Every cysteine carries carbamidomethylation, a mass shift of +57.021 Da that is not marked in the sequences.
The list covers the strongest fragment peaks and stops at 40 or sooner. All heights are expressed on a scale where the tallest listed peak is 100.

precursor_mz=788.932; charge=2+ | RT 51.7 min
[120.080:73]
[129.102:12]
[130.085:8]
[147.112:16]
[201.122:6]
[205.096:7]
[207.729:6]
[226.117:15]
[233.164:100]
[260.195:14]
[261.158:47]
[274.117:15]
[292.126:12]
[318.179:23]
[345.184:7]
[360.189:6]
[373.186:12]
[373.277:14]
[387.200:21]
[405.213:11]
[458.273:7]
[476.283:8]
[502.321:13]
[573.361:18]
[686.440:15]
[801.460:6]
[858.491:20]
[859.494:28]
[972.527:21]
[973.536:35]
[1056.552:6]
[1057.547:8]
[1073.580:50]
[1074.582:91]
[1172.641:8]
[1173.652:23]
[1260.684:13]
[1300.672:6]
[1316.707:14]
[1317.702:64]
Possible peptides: none found
Observed mass: 1575.849 Da

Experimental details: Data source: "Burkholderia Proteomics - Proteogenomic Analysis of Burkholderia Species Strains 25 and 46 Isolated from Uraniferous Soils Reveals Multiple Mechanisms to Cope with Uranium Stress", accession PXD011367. In terms of species, the sample is from Burkholderia sp. H5.7(2011). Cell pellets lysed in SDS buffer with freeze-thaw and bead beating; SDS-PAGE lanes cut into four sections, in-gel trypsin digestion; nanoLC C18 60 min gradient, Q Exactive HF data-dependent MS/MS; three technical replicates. Sample details: strain: SRS-46; genome: SAMN08567954; material: cells; treatment: untreated (no uranium); dose: 0 µM uranium; time: 1 day; medium: 4 M medium with 0.04% yeast extract. Proteolysis: trypsin.